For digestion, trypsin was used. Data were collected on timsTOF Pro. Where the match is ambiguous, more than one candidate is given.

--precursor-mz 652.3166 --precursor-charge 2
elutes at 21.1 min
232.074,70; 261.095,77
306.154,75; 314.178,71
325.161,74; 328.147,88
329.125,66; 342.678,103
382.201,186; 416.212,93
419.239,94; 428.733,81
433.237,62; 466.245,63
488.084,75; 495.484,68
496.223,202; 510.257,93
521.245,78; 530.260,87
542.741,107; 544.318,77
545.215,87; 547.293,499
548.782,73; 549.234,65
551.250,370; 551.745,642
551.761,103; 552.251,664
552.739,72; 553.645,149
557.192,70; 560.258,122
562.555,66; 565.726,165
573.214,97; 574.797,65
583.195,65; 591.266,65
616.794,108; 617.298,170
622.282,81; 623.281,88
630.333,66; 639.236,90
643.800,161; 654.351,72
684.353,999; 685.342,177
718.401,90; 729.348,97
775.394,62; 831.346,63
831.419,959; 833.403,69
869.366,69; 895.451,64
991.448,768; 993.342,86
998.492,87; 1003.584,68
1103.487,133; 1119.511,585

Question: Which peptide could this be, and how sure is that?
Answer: ALQC[+57.0215]FHQLMR [confident, 99%]

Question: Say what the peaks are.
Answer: 306.154: y2; 342.678: y5++; 416.212: y6++; 419.239: y3; 496.223: y7++; 530.260: y4-NH3; 547.293: y4; 551.745: y8-NH3++; 552.251: y8-NH3++ iso1; 560.258: y8++; 573.214: int QC[+57.0215]FH; 616.794: y9++; 643.800: p-NH3++; 684.353: y5; 831.419: y6; 991.448: y7; 998.492: b8; 1119.511: y8

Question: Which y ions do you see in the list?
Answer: y2, y3, y4, y5, y6, y7, y8 and y9.

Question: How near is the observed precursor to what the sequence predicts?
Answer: The theoretical value, m/z 652.3235, yields a relative error of -10.6 ppm.

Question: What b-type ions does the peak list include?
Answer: b8.

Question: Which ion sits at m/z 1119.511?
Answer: m/z 1119.511 is y8: the last 8 residues (QCFHQLMR), charge 1+.